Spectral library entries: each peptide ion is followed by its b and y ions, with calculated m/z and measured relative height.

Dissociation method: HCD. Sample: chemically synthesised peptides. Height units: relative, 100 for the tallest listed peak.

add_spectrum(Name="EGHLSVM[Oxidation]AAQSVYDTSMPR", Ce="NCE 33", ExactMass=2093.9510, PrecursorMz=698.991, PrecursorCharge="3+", peaks=[
    (175.119,35,"y1"),
    (272.172,27,"y2"),
    (324.130,12,"b3"),
    (385.679,13,"b7++"),
    (421.197,24,"b8++"),
    (490.244,9,"y4"),
    (524.246,8,"b5"),
    (591.292,62,"y5"),
    (623.315,13,"b6"),
    (706.319,44,"y6"),
    (770.350,12,"b7"),
    (841.387,34,"b8"),
    (869.382,100,"y7"),
    (912.424,23,"b9"),
    (968.451,26,"y8"),
    (1055.483,33,"y9")
])

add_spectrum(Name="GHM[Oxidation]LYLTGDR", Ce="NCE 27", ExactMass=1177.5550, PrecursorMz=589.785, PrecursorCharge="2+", peaks=[
    (175.119,15,"y1"),
    (195.088,100,"b2"),
    (290.146,1,"y2"),
    (342.123,37,"b3"),
    (347.167,8,"y3"),
    (448.215,17,"y4"),
    (455.207,16,"b4"),
    (492.745,2,"y8++"),
    (561.299,40,"y5"),
    (618.270,10,"b5"),
    (724.362,43,"y6"),
    (731.354,5,"b6"),
    (832.402,2,"b7"),
    (837.446,56,"y7"),
    (984.482,71,"y8"),
    (1004.451,3,"b9")
])

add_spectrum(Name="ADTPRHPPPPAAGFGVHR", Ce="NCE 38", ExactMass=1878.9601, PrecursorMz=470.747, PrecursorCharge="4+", peaks=[
    (156.593,10,"y2++"),
    (175.119,55,"y1"),
    (187.071,7,"b2"),
    (206.127,6,"y3++"),
    (234.638,11,"y4++"),
    (308.172,6,"y5++"),
    (312.178,41,"y2"),
    (339.670,8,"b6++"),
    (388.196,24,"b7++"),
    (411.246,15,"y3"),
    (436.722,68,"b8++"),
    (456.246,11,"y9++"),
    (468.268,100,"y4"),
    (485.249,25,"b9++"),
    (504.772,18,"y10++"),
    (533.775,5,"b10++"),
    (541.273,39,"b5"),
    (569.290,30,"b17+++"),
    (569.294,30,"b11++"),
    (604.812,10,"b12++"),
    (615.336,22,"y5"),
    (633.323,16,"b13++"),
    (672.358,32,"y6"),
    (678.332,97,"b6"),
    (735.368,7,"b15++"),
    (743.395,21,"y7"),
    (814.432,17,"y8"),
    (911.485,18,"y9"),
    (1008.537,7,"y10")
])

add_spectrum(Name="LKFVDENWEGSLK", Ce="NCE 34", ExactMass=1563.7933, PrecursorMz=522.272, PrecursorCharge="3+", peaks=[
    (147.113,61,"y1"),
    (242.186,26,"b2"),
    (260.197,20,"y2"),
    (347.229,11,"y3"),
    (360.190,5,"y6++"),
    (389.255,15,"b3"),
    (404.250,100,"y4"),
    (488.323,9,"b4"),
    (533.293,82,"y5"),
    (603.350,15,"b5"),
    (719.372,40,"y6"),
    (726.362,18,"y12++"),
    (732.393,10,"b6"),
    (833.415,10,"y7"),
    (846.436,17,"b7"),
    (1077.485,5,"y9")
])

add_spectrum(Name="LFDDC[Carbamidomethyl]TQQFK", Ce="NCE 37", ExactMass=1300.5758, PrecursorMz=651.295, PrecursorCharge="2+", peaks=[
    (147.113,41,"y1"),
    (261.160,34,"b2"),
    (294.181,47,"y2"),
    (376.187,14,"b3"),
    (422.240,44,"y3"),
    (491.214,4,"b4"),
    (550.298,21,"y4"),
    (594.753,2,"y9++"),
    (651.346,92,"y5"),
    (811.377,45,"y6"),
    (880.351,2,"b7"),
    (926.404,45,"y7"),
    (1041.431,100,"y8"),
    (1188.499,25,"y9")
])

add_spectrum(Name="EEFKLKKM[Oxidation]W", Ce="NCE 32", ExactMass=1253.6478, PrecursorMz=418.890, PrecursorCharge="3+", peaks=[
    (205.097,40,"y1"),
    (259.092,7,"b2"),
    (304.665,5,"y4++"),
    (352.133,27,"y2"),
    (361.207,18,"y5++"),
    (425.254,46,"y6++"),
    (452.269,13,"b7++"),
    (480.228,36,"y3"),
    (498.789,57,"y7++"),
    (525.786,100,"b8++"),
    (563.310,9,"y8++"),
    (608.323,34,"y4"),
    (647.340,3,"b5"),
    (721.407,40,"y5"),
    (775.435,5,"b6"),
    (849.502,8,"y6")
])

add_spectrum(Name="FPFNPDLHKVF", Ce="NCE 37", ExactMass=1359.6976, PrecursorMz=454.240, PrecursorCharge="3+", peaks=[
    (166.086,100,"y1"),
    (197.128,4,"y3++"),
    (245.128,64,"b2"),
    (265.155,11,"y2"),
    (265.658,22,"y4++"),
    (322.200,14,"y5++"),
    (392.197,5,"b3"),
    (393.250,23,"y3"),
    (428.240,26,"y7++"),
    (485.261,4,"y8++"),
    (506.240,17,"b4"),
    (530.309,29,"y4"),
    (643.393,10,"y5"),
    (718.320,4,"b6"),
    (758.420,6,"y6"),
    (855.472,23,"y7"),
    (969.515,4,"y8")
])

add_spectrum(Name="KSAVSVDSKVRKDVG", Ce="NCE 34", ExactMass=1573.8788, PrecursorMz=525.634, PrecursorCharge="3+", peaks=[
    (175.108,4,"y2"),
    (216.134,10,"b2"),
    (287.171,3,"b3"),
    (337.203,1,"y6++"),
    (386.240,4,"b4"),
    (401.251,3,"y7++"),
    (418.230,4,"y4"),
    (444.767,66,"y8++"),
    (473.272,5,"b5"),
    (501.285,2,"b10++"),
    (502.280,11,"y9++"),
    (551.814,9,"y10++"),
    (572.340,2,"b6"),
    (574.331,10,"y5"),
    (579.336,2,"b11++"),
    (595.330,47,"y11++"),
    (643.383,3,"b12++"),
    (644.865,28,"y12++"),
    (673.399,22,"y6"),
    (680.383,41,"y13++"),
    (687.367,18,"b7"),
    (700.896,6,"b13++"),
    (723.899,100,"y14++"),
    (774.399,2,"b8"),
    (801.494,6,"y7"),
    (888.526,15,"y8"),
    (902.494,1,"b9"),
    (1003.553,22,"y9"),
    (1102.621,6,"y10"),
    (1189.654,15,"y11"),
    (1288.722,1,"y12")
])